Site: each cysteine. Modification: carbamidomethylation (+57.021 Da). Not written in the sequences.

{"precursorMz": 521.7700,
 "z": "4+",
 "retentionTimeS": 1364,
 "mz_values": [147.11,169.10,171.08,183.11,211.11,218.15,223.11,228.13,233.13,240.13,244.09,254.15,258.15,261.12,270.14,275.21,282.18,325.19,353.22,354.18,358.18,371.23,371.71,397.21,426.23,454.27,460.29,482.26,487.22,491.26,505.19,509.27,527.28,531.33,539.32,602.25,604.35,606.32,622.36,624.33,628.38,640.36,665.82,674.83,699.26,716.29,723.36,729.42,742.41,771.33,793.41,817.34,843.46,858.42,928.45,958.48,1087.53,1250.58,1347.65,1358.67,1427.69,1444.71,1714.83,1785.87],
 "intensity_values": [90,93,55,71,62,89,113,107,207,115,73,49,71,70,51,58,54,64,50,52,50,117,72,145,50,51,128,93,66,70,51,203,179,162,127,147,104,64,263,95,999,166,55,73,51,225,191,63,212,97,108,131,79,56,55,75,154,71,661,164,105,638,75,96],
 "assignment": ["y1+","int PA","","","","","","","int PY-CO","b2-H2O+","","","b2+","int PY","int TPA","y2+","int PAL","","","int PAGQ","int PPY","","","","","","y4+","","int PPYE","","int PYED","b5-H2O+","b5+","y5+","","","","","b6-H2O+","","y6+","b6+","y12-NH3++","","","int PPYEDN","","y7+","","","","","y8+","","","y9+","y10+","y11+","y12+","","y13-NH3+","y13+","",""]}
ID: EKTPALPPYEDNTPAGQKK [almost certain]
Elemental formula: C92H146N24O31
Intensity explained: 62%
Bonds covered: 14 of 18
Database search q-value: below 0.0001
Organism: Sordaria macrospora
Neutral mass: 2083.051 Da
Residues whose order the peaks leave open: E1-K2, T3-A5, G16-Q17

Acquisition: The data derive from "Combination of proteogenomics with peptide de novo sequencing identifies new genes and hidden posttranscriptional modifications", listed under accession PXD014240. Species of origin: Sordaria macrospora. Conditions of this sample: strain: R19027 (wild type); genotype: wild type; genome: PRJNA391581; material: mycelium; time: 7 days; medium: BMM liquid medium; method: trypsin digestion, pH 8. Proteins were subjected to digestion with trypsin.